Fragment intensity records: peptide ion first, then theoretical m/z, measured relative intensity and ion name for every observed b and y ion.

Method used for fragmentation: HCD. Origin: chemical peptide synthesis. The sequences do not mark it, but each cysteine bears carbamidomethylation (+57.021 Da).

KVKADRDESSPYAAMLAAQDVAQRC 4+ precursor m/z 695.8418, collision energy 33
179.048 35.0 y1
228.171 2.0 b2
335.150 11.0 y2
405.211 1.0 b11^3
438.703 2.0 y7^2
463.208 9.0 y3
483.244 6.0 b13^3
506.923 9.0 b14^3
534.245 32.0 y4
542.330 2.0 b5
550.603 2.0 b15^3
558.786 3.0 b10^2
588.298 3.0 b16^3
607.312 3.0 b11^2
633.314 22.0 y5
688.844 12.0 b12^2
724.362 34.0 b13^2
748.341 27.0 y6
759.881 100.0 b14^2
825.401 49.0 b15^2
876.399 16.0 y7
881.943 12.0 b16^2
917.462 8.0 b17^2
947.436 13.0 y8
952.980 3.0 b18^2
1018.473 8.0 y9
1074.523 2.0 b20^2
1131.557 2.0 y10

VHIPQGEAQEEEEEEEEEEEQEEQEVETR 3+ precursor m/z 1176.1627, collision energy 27
175.119 15.0 y1
237.135 13.0 b2
276.167 46.0 y2
350.219 30.0 b3
405.209 100.0 y3
504.278 45.0 y4
545.270 2.0 b10^2
574.265 5.0 y9^2
575.330 11.0 b5
609.791 2.0 b11^2
632.352 3.0 b6
633.320 42.0 y5
638.786 2.0 y10^2
674.312 6.0 b12^2
703.307 2.0 y11^2
738.834 9.0 b13^2
761.394 53.0 b7
767.829 3.0 y12^2
803.355 13.0 b14^2
832.431 14.0 b8
867.876 17.0 b15^2
890.421 48.0 y7
896.871 2.0 y14^2
932.398 20.0 b16^2
960.490 18.0 b9
996.919 19.0 b17^2
1019.464 48.0 y8
1025.914 2.0 y16^2
1061.440 19.0 b18^2
1089.532 17.0 b10
1125.961 18.0 b19^2
1147.523 40.0 y9
1190.483 18.0 b20^2
1218.575 18.0 b11
1254.512 10.0 b21^2
1276.565 31.0 y10
1319.033 11.0 b22^2
1347.618 17.0 b12
1348.028 1.0 y21^2
1383.555 8.0 b23^2
1405.608 22.0 y11
1447.584 2.0 b24^2
1448.068 5.0 y23^2
1476.660 14.0 b13
1512.105 7.0 b25^2
1534.650 12.0 y12
1561.639 4.0 b26^2
1589.135 3.0 y26^2
1605.703 9.0 b14
1626.161 2.0 b27^2
1645.677 3.0 y27^2
1663.693 6.0 y13
1734.745 7.0 b15
1792.736 3.0 y14
1863.788 5.0 b16
1921.778 1.0 y15
1992.830 4.0 b17

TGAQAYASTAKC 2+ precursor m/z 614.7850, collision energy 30
159.076 49.0 b2
179.048 35.0 y1
230.114 33.0 b3
307.143 43.0 y2
358.172 35.0 b4
378.181 18.0 y3
429.209 29.0 b5
479.228 17.0 y4
500.232 8.0 y9^2
535.750 5.0 y10^2
566.260 47.0 y5
592.273 9.0 b6
637.297 73.0 y6
663.310 6.0 b7
800.361 100.0 y7
871.398 96.0 y8
999.456 24.0 y9
1070.494 9.0 y10
1127.515 7.0 y11

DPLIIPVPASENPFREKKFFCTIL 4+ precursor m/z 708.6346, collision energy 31
132.102 14.3 y1
213.087 13.2 b2
245.186 5.5 y2
326.171 70.3 b3
439.255 65.9 b4
552.339 74.7 b5
649.392 25.3 b6
653.333 2.2 y5
695.359 46.1 y17^3
728.382 4.4 y18^3
748.460 12.1 b7
760.733 8.8 y19^3
793.432 3.3 y12^2
798.428 22.0 y20^3
850.453 4.4 y13^2
914.974 4.4 y14^2
958.490 14.3 y15^2
994.009 12.1 y16^2
1042.535 100.0 y17^2
1092.070 3.3 y18^2
1140.596 13.2 y19^2

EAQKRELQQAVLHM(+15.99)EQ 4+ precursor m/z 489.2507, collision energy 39
147.076 100.0 y1
201.087 16.4 b2
329.146 6.0 b3
371.696 4.5 b6^2
423.154 17.9 y3
465.597 4.5 b12^3
492.267 68.7 b8^2
511.283 9.0 b13^3
550.264 4.5 y9^2
556.296 25.4 b9^2
560.213 16.4 y4
560.295 22.4 b14^3
591.815 28.4 b10^2
613.342 7.5 b5
641.349 22.4 b11^2
673.297 20.9 y5
697.891 16.4 b12^2
766.421 19.4 b13^2
772.366 13.4 y6
855.468 10.4 b7
983.527 13.4 b8
1394.775 4.5 b12

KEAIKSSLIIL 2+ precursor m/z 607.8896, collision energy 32
132.102 6.0 y1
245.186 41.0 y2
258.145 6.0 b2
329.182 3.0 b3
358.270 1.0 y3
429.258 9.0 b8^2
442.266 24.0 b4
485.800 46.0 b9^2
542.342 21.0 b10^2
570.361 9.0 b5
657.393 3.0 b6
744.425 4.0 b7
773.513 4.0 y7
857.509 28.0 b8
886.597 1.0 y8
957.634 5.0 y9
970.593 100.0 b9
1083.677 9.0 b10
1086.677 4.0 y10

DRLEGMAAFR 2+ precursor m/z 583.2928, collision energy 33
175.119 22.0 y1
272.135 7.0 b2
322.187 3.0 y2
385.219 1.0 b3
387.184 1.0 b7^2
393.224 2.0 y3
464.262 5.0 y4
514.262 7.0 b4
525.779 100.0 y9^2
595.302 2.0 y5
652.324 20.0 y6
702.324 4.0 b6
773.361 8.0 b7
781.366 14.0 y7
844.398 15.0 b8
894.450 17.0 y8
991.467 8.0 b9

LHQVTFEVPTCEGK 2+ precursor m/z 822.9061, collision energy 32
147.113 6.0 y1
204.134 11.0 y2
251.150 93.0 b2
333.177 5.0 y3
379.209 52.0 b3
478.277 10.0 b4
493.208 12.0 y4
579.325 3.0 b5
594.255 5.0 y5
691.308 100.0 y6
766.364 7.0 y13^2
790.376 16.0 y7
855.436 7.0 b7
919.419 7.0 y8
954.504 7.0 b8
1051.557 1.0 b9
1066.487 9.0 y9
1167.535 17.0 y10
1266.604 12.0 y11
1394.662 7.0 y12

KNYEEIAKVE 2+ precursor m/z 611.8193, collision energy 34
148.060 52.4 y1
243.145 23.8 b2
247.129 90.5 y2
375.224 57.2 y3
406.208 19.1 b3
446.261 38.1 y4
535.251 28.6 b4
538.293 42.9 b9^2
559.345 14.3 y5
664.294 38.1 b5
688.388 14.3 y6
777.378 57.2 b6
817.430 14.3 y7
848.415 100.0 b7
976.510 28.6 b8
980.494 14.3 y8
1094.536 19.1 y9